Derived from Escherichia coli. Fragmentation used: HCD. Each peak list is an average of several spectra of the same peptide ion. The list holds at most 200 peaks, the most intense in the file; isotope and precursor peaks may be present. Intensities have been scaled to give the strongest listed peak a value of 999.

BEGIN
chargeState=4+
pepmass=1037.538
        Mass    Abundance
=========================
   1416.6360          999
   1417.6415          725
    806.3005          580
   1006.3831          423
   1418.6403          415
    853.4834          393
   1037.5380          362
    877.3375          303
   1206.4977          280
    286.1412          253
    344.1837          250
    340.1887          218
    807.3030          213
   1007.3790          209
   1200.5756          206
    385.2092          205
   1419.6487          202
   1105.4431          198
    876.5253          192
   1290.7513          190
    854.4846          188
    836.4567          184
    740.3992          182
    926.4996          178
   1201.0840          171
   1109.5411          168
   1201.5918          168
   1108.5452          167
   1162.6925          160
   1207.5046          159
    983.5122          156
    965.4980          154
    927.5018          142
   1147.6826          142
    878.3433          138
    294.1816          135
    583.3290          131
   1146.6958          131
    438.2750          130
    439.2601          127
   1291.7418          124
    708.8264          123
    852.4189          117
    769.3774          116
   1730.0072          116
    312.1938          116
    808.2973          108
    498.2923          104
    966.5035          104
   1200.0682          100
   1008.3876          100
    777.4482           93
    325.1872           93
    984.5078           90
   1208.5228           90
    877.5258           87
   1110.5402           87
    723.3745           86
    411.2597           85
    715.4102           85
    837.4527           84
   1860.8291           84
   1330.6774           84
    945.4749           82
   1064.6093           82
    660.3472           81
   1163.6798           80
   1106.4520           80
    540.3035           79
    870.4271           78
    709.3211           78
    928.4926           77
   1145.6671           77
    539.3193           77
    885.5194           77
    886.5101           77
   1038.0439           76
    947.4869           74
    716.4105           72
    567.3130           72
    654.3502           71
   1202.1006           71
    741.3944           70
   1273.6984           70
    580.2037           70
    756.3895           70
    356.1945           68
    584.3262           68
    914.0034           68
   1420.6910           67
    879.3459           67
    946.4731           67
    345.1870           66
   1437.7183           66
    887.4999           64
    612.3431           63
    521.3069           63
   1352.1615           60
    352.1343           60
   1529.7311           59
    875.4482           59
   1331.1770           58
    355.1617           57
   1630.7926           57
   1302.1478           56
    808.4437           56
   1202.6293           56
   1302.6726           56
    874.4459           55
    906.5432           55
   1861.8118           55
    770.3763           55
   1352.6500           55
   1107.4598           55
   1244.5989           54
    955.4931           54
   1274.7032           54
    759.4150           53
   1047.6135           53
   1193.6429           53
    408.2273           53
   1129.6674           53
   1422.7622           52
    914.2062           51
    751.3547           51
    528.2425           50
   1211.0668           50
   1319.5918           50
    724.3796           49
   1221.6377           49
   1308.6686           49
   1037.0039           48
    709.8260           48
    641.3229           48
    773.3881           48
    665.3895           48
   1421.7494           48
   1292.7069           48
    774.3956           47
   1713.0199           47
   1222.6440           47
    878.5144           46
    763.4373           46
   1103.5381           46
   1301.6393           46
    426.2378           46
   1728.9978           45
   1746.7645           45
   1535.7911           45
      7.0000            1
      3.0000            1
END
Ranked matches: {"VLEKQMTARGYMVGPN[Deamidated]GPVN[Deamidated]LQIIVSQLYADVSQGNVR": "toss-up"}
Peak assignments:
660.3472,y(6)
759.4150,y(7)
874.4459,y(8)
945.4749,y(9)
1108.5452,y(10)
1221.6377,y(11)
1535.7911,y(14)
984.5078,y(36)^4
356.1945,b(6)-H2O^2
1037.5380,prec^4
875.4482,y(8) isotope
946.4731,y(9) isotope
947.4869,y(9) 2nd isotope
1109.5411,y(10) isotope
1110.5402,y(10) 2nd isotope
1222.6440,y(11) isotope